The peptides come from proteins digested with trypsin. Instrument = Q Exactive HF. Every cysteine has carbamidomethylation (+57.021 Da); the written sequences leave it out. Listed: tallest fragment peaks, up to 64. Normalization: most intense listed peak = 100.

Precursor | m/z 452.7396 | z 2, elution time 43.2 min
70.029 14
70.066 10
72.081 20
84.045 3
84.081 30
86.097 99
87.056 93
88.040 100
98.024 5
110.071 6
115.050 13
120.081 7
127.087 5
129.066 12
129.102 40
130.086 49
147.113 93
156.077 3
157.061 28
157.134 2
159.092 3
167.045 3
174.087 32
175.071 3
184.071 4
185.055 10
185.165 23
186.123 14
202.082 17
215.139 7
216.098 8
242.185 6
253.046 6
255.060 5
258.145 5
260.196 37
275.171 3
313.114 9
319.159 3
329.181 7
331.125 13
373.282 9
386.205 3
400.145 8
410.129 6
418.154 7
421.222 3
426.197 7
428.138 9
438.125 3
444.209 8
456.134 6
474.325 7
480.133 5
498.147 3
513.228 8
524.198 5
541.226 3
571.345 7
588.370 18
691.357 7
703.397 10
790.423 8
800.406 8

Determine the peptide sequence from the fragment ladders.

Precursor record: m/z 452.7396 | charge 2+ | neutral mass 903.465 Da.

From the C-terminus, the y series, with water plus one proton (19.018) as its origin:
y1 147.113: +128.095 = K
y2 260.196: +113.083 = L/I
y3 373.282: +113.086 = L/I
y4 474.325: +101.043 = T
y5 588.370: +114.045 = N
y6 703.397: +115.027 = D
y7 790.423: +87.026 = S
Step from the last y ion to MH+: 114.05 = N

NSDNTLIK matches; calculated mass 903.466 Da. The masses do not tell L from I, so that choice is not read from the ladders.

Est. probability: 99%
Fragment ions: 84.081: immonium K-NH3, 86.097: immonium L/I, 87.056: a1, 88.040: immonium D, 129.102: y1-H2O, 130.086: y1-NH3, 147.113: y1, 174.087: a2, 184.071: b2-H2O, 185.055: b2-NH3, 202.082: b2, 215.139: internal TL, 216.098: internal NT, 242.185: y2-H2O, 260.196: y2, 313.114: internal DNT-H2O, 329.181: internal NTL, 331.125: internal DNT, 373.282: y3, 418.154: internal SDNT, 444.209: internal DNTL, 474.325: y4, 571.345: y5-NH3, 588.370: y5, 703.397: y6, 790.423: y7